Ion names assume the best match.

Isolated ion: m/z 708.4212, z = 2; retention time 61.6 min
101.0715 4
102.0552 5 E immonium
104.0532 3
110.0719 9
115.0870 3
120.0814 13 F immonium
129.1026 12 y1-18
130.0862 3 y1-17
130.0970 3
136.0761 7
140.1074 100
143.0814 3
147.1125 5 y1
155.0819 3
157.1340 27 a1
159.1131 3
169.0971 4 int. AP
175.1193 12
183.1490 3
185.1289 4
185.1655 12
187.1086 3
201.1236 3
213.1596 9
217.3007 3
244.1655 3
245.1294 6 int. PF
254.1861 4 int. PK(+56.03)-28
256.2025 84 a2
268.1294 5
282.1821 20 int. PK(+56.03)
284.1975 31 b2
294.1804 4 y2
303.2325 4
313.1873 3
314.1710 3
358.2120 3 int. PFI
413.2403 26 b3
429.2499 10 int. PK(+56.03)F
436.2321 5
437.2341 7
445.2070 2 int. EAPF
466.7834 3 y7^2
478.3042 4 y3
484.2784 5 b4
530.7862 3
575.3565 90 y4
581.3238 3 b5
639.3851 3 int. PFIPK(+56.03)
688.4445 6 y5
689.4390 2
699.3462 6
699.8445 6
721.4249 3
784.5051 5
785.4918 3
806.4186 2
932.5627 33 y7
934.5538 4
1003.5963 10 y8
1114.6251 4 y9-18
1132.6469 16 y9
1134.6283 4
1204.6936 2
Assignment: K(+56.03)VEAPFIPK(+56.03)FK 0.90
Formula: C71H110N14O16
Monoisotopic mass: 1414.8224 Da
Error: +3.8 ppm
Cleavages seen: 9 of 10
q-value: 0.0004
Protein: cAMP-dependent protein kinase catalytic subunit alpha (PRKACA, P17612)
Location: 310-320
Observed mass: 1414.828 Da
Order taken from the database: K1-V2

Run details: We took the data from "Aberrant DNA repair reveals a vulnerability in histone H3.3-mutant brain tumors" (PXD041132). This one is from Homo sapiens. Recorded for this sample: strain: U2OS; material: cells (histone gel bands from total extract). Protease: trypsin. Mass spectrometer: Q Exactive HF. Fragmentation method: HCD.